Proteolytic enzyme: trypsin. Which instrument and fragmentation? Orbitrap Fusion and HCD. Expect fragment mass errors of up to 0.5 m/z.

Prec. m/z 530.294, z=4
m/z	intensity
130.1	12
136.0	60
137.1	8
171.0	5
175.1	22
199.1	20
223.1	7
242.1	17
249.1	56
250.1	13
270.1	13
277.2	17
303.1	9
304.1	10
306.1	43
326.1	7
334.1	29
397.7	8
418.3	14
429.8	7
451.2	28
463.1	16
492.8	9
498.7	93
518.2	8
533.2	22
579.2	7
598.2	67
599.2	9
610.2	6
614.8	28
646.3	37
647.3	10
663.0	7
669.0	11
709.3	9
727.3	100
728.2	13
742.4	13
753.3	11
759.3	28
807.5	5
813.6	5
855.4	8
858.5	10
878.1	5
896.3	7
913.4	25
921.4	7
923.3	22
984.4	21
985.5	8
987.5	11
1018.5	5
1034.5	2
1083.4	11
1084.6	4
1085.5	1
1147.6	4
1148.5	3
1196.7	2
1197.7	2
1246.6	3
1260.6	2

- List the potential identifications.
  1) LYSELRAQGIEVLLDDRK: 99%

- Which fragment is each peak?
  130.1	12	unassigned
136.0	60	imm. Y
137.1	8	unassigned
171.0	5	unassigned
175.1	22	unassigned
199.1	20	unassigned
223.1	7	unassigned
242.1	17	unassigned
249.1	56	a(2)
250.1	13	unassigned
270.1	13	unassigned
277.2	17	b(2)
303.1	9	y(2)
304.1	10	unassigned
306.1	43	unassigned
326.1	7	unassigned
334.1	29	unassigned
397.7	8	unassigned
418.3	14	y(3)
429.8	7	y(7)++
451.2	28	unassigned
463.1	16	unassigned
492.8	9	unassigned
498.7	93	unassigned
518.2	8	unassigned
533.2	22	y(4)
579.2	7	y(10)++
598.2	67	unassigned
599.2	9	unassigned
610.2	6	unassigned
614.8	28	y(16)+++
646.3	37	y(5)
647.3	10	y(5) 13C
663.0	7	unassigned
669.0	11	unassigned
709.3	9	unassigned
727.3	100	unassigned
728.2	13	unassigned
742.4	13	y(6)-NH3
753.3	11	unassigned
759.3	28	y(6)
807.5	5	unassigned
813.6	5	y(14)++
855.4	8	unassigned
858.5	10	y(7)
878.1	5	y(15)++
896.3	7	unassigned
913.4	25	unassigned
921.4	7	y(16)++
923.3	22	unassigned
984.4	21	unassigned
985.5	8	unassigned
987.5	11	y(8)
1018.5	5	b(9)
1034.5	2	unassigned
1083.4	11	unassigned
1084.6	4	unassigned
1085.5	1	unassigned
1147.6	4	unassigned
1148.5	3	unassigned
1196.7	2	unassigned
1197.7	2	unassigned
1246.6	3	unassigned
1260.6	2	b(11)

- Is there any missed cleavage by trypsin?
  n = 2; after R6 and R17.

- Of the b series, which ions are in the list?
  b2, b9 and b11.

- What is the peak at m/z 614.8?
  Identity of m/z 614.8: y(16)+++ - the last 16 residues (SELRAQGIEVLLDDRK), charge 3+.

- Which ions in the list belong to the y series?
  y2, y3, y4, y5, y6, y7, y8, y10, y14, y15 and y16.